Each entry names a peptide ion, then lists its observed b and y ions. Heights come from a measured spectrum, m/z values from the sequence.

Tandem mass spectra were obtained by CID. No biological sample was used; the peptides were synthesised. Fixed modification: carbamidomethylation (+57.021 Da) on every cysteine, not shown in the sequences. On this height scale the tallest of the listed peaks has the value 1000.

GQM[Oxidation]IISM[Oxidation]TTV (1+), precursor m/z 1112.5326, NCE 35
333.12 <23> [b3] | 446.21 <151> [b4] | 467.22 <35> [y4] | 554.25 <116> [y5] | 559.29 <546> [b5] |
646.32 <174> [b6] | 667.33 <186> [y6] | 780.42 <105> [y7] | 793.36 <616> [b7] | 894.41 <570> [b8] |
927.45 <186> [y8] | 995.45 <1000> [b9]

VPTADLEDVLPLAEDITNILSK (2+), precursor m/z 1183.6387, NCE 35
484.24 <20> [b5] | 597.32 <20> [b6] | 608.84 <20> [y11²⁺] | 675.40 <40> [y6] | 726.37 <50> [b7] |
788.49 <30> [y7] | 820.96 <10> [y15²⁺] | 841.39 <170> [b8] | 903.51 <50> [y8] | 940.46 <120> [b9] |
942.02 <10> [y17²⁺] | 1032.56 <100> [y9] | 1035.05 <140> [y19²⁺] | 1053.55 <280> [b10] | 1085.58 <20> [y20²⁺] |
1103.59 <100> [y10] | 1134.10 <40> [y21²⁺] | 1150.60 <10> [b11] | 1216.68 <20> [y11] | 1263.68 <30> [b12] |
1313.73 <1000> [y12] | 1334.72 <30> [b13] | 1426.82 <330> [y13] | 1463.76 <10> [b14] | 1525.88 <90> [y14] |
1578.79 <20> [b15] | 1640.91 <70> [y15] | 1691.87 <20> [b16] | 1769.95 <40> [y16] | 1883.04 <20> [y17] |
1998.06 <20> [y18]

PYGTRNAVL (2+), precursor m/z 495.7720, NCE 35
231.17 <30> [y2] | 261.12 <120> [b2] | 318.14 <20> [b3] | 345.17 <20> [b6²⁺] | 380.69 <500> [b7²⁺] |
416.25 <800> [y4] | 430.22 <1000> [b8²⁺] | 447.25 <10> [y8²⁺] | 572.35 <20> [y5] | 575.29 <60> [b5] |
673.40 <30> [y6] | 689.34 <10> [b6] | 730.42 <470> [y7] | 760.37 <190> [b7] | 859.44 <130> [b8] |
893.48 <100> [y8]

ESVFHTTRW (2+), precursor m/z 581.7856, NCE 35
205.10 <100> [y1] | 217.08 <20> [b2] | 316.15 <40> [b3] | 350.68 <130> [y5²⁺] | 351.17 <30> [b6²⁺] |
361.20 <40> [y2] | 401.69 <10> [b7²⁺] | 424.21 <140> [y6²⁺] | 462.25 <180> [y3] | 463.22 <60> [b4] |
473.75 <120> [y7²⁺] | 479.74 <390> [b8²⁺] | 517.26 <170> [y8²⁺] | 563.29 <1000> [y4] | 600.28 <70> [b5] |
700.35 <390> [y5] | 701.33 <150> [b6] | 847.42 <210> [y6] | 946.49 <20> [y7] | 958.47 <110> [b8]

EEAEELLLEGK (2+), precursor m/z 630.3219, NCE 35
204.13 <200> [y2] | 259.09 <160> [b2] | 330.13 <200> [b3] | 333.18 <390> [y3] | 401.24 <90> [y7²⁺] |
446.26 <1000> [y4] | 459.17 <40> [b4] | 465.76 <180> [y8²⁺] | 501.28 <180> [y9²⁺] | 559.34 <850> [y5] |
565.80 <70> [y10²⁺] | 588.21 <60> [b5] | 672.43 <640> [y6] | 701.30 <110> [b6] | 801.47 <650> [y7] |
814.38 <90> [b7] | 927.47 <110> [b8] | 930.51 <410> [y8] | 1001.55 <300> [y9] | 1056.51 <140> [b9] |
1113.53 <30> [b10] | 1130.59 <10> [y10]

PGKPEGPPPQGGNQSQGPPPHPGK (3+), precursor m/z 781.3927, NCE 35
283.18 <70> [b3] | 301.19 <90> [y3] | 429.23 <10> [b9²⁺] | 493.26 <10> [b10²⁺] | 509.27 <50> [b5] |
535.30 <20> [y5] | 565.29 <10> [y11²⁺] | 566.29 <50> [b6] | 607.30 <10> [b13²⁺] | 622.31 <10> [y12²⁺] |
632.35 <50> [y6] | 650.82 <30> [y13²⁺] | 663.35 <30> [b7] | 671.33 <30> [b14²⁺] | 679.33 <50> [y14²⁺] |
714.85 <30> [b15²⁺] | 729.40 <120> [y7] | 743.36 <30> [y15²⁺] | 760.40 <60> [b8] | 786.43 <30> [y8] |
791.89 <20> [y16²⁺] | 807.39 <40> [b17²⁺] | 840.42 <80> [y17²⁺] | 855.91 <10> [b18²⁺] | 888.94 <160> [y18²⁺] |
914.48 <30> [y9] | 917.45 <200> [y19²⁺] | 952.97 <10> [b20²⁺] | 981.97 <30> [y20²⁺] | 985.51 <50> [b10] |
1001.52 <70> [y10] | 1021.50 <1000> [b21²⁺] | 1030.50 <920> [y21²⁺] | 1042.53 <40> [b11] | 1070.02 <20> [b22²⁺] |
1094.55 <20> [y22²⁺] | 1098.53 <20> [b23²⁺] | 1099.55 <20> [b12] | 1123.06 <10> [y23²⁺] | 1129.57 <20> [y11] |
1213.60 <10> [b13] | 1357.66 <20> [y14]

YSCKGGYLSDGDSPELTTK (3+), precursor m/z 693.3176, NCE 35
248.16 <100> [y2] | 251.10 <70> [b2] | 296.17 <20> [y5²⁺] | 298.63 <20> [b5²⁺] | 344.70 <150> [y6²⁺] |
349.21 <200> [y3] | 388.21 <70> [y7²⁺] | 408.67 <40> [b7²⁺] | 411.13 <50> [b3] | 445.73 <20> [y8²⁺] |
462.29 <270> [y4] | 465.21 <210> [b8²⁺] | 474.24 <20> [y9²⁺] | 508.73 <200> [b9²⁺] | 531.75 <100> [y10²⁺] |
539.23 <70> [b4] | 566.24 <1000> [b10²⁺] | 575.27 <300> [y11²⁺] | 591.33 <80> [y5] | 594.75 <150> [b11²⁺] |
596.25 <40> [b5] | 631.81 <170> [y12²⁺] | 652.27 <800> [b12²⁺] | 653.27 <130> [b6] | 688.39 <50> [y6] |
713.34 <30> [y13²⁺] | 741.85 <10> [y14²⁺] | 744.31 <20> [b14²⁺] | 770.36 <60> [y15²⁺] | 775.42 <640> [y7] |
808.83 <90> [b15²⁺] | 816.33 <300> [b7] | 834.41 <90> [y16²⁺] | 865.37 <120> [b16²⁺] | 890.45 <340> [y8] |
914.43 <480> [y17²⁺] | 915.90 <180> [b17²⁺] | 929.42 <690> [b8] | 947.47 <700> [y9] | 957.94 <180> [y18²⁺] |
966.42 <70> [b18²⁺] | 1016.45 <170> [b9] | 1062.49 <400> [y10] | 1131.48 <180> [b10] | 1149.53 <330> [y11] |
1188.50 <30> [b11] | 1262.61 <10> [y12] | 1303.53 <40> [b12] | 1390.56 <40> [b13]

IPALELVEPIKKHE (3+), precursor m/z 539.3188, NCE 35
211.14 <43> [b2] | 282.18 <43> [b3] | 285.12 <65> [y2] | 376.23 <152> [y6²⁺] | 440.75 <43> [y7²⁺] |
490.28 <87> [y8²⁺] | 524.31 <65> [b5] | 546.82 <43> [y9²⁺] | 602.37 <22> [b11²⁺] | 611.35 <130> [y10²⁺] |
637.39 <43> [b6] | 654.39 <22> [y5] | 666.42 <109> [b12²⁺] | 667.89 <239> [y11²⁺] | 703.41 <674> [y12²⁺] |
734.95 <109> [b13²⁺] | 736.46 <43> [b7] | 751.93 <1000> [y13²⁺] | 865.50 <43> [b8]

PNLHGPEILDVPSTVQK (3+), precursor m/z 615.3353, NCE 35
330.19 <170> [y6²⁺] | 373.19 <40> [b7²⁺] | 374.24 <20> [y3] | 379.72 <30> [y7²⁺] | 429.73 <150> [b8²⁺] |
462.25 <30> [b4] | 475.29 <20> [y4] | 486.27 <140> [b9²⁺] | 493.78 <30> [y9²⁺] | 519.27 <30> [b5] |
543.78 <490> [b10²⁺] | 550.32 <30> [y10²⁺] | 562.32 <80> [y5] | 593.32 <380> [b11²⁺] | 641.84 <40> [b12²⁺] |
659.37 <1000> [y6] | 663.37 <30> [y12²⁺] | 685.36 <30> [b13²⁺] | 691.88 <20> [y13²⁺] | 735.88 <30> [b14²⁺] |
745.36 <60> [b7] | 758.44 <120> [y7] | 760.41 <30> [y14²⁺] | 785.42 <30> [b15²⁺] | 816.95 <30> [y15²⁺] |
849.45 <60> [b16²⁺] | 858.45 <120> [b8] | 873.47 <250> [y8] | 971.53 <20> [b9] | 986.55 <40> [y9] |
1086.56 <70> [b10] | 1185.63 <70> [b11]

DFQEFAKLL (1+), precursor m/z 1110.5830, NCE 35
373.28 <20> [y3] | 444.32 <20> [y4] | 520.20 <60> [b4] | 591.39 <50> [y5] | 667.27 <110> [b5] |
720.43 <80> [y6] | 738.31 <350> [b6] | 848.49 <20> [y7] | 866.40 <60> [b7] | 979.49 <1000> [b8] |
995.56 <100> [y8]

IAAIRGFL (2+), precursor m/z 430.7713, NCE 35
132.10 <20> [y1] | 185.13 <360> [b2] | 256.17 <90> [b3] | 279.17 <10> [y2] | 291.69 <50> [b6²⁺] |
336.19 <30> [y3] | 338.71 <90> [y6²⁺] | 365.22 <80> [b7²⁺] | 369.25 <30> [b4] | 374.23 <60> [y7²⁺] |
492.29 <80> [y4] | 525.35 <80> [b5] | 582.37 <20> [b6] | 605.38 <150> [y5] | 676.41 <1000> [y6] |
729.44 <140> [b7] | 747.45 <230> [y7]

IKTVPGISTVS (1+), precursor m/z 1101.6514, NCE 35
442.30 <10> [b4] | 596.38 <30> [b6] | 660.36 <1000> [y7] | 709.46 <150> [b7] | 759.42 <110> [y8] |
796.49 <100> [b8] | 860.47 <20> [y9] | 897.54 <100> [b9] | 988.57 <20> [y10] | 996.61 <870> [b10]

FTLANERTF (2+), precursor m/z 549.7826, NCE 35
166.09 <30> [y1] | 249.12 <310> [b2] | 267.13 <100> [y2] | 362.21 <70> [b3] | 416.72 <60> [b7²⁺] |
423.24 <210> [y3] | 425.72 <440> [y7²⁺] | 433.24 <180> [b4] | 467.24 <250> [b8²⁺] | 476.25 <140> [y8²⁺] |
666.32 <780> [y5] | 676.33 <40> [b6] | 737.36 <750> [y6] | 832.43 <170> [b7] | 850.44 <1000> [y7] |
933.48 <90> [b8] | 951.49 <50> [y8]

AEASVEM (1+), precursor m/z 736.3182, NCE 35
272.12 <329> [b3] | 279.10 <49> [y2] | 359.16 <134> [b4] | 378.17 <85> [y3] | 458.22 <1000> [b5] |
465.20 <98> [y4] | 536.24 <232> [y5] | 587.27 <939> [b6]